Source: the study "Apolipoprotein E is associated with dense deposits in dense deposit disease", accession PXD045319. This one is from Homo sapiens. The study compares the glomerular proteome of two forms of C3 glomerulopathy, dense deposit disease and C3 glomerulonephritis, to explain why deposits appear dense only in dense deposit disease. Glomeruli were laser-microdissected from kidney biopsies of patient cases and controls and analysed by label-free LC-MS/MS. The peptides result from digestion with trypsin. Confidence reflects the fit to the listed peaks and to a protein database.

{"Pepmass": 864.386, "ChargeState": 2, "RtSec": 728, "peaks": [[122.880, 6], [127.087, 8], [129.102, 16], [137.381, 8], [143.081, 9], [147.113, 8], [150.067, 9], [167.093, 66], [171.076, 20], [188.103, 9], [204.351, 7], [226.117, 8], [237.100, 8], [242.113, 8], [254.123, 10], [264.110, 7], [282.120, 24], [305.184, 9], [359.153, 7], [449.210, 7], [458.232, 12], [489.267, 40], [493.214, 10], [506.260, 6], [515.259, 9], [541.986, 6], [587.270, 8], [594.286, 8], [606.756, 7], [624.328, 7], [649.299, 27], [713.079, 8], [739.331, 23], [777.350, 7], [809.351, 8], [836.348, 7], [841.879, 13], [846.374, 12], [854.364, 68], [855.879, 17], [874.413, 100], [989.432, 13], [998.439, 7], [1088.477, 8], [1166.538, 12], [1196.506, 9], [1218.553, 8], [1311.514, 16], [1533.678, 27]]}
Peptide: [+57.0215]-HSQTIDDPQC[+57.0215]PSGTK (prob. 0.45); H[+57.0215]SQTIDDPQC[+57.0215]PSGTK (prob. 0.40)
The doubt is over which residue is modified.
Protein match: Collagen alpha-1(IV) chain (COL4A1, P02462); Taxon: Homo sapiens; Neutral mass: 1726.757 Da
Labelled peaks (top candidate):
147.11 y1 +K
305.18 y3 +GT
489.27 y5 +PS
649.30 y6 +C[+57.0215]
777.35 y7 +Q
874.41 y8 +P
989.43 y9 +D
1533.68 y14
282.12 b2 +[+57.0215]-HS
739.33 b6
854.36 b7 +D
129.10 y1-H2O
264.11 b2-H2O
493.21 b4-H2O
836.35 b7-H2O
167.09 a1
254.12 a2
855.88 precursor-NH3^2+
226.12 internal PQ
242.11 internal PSG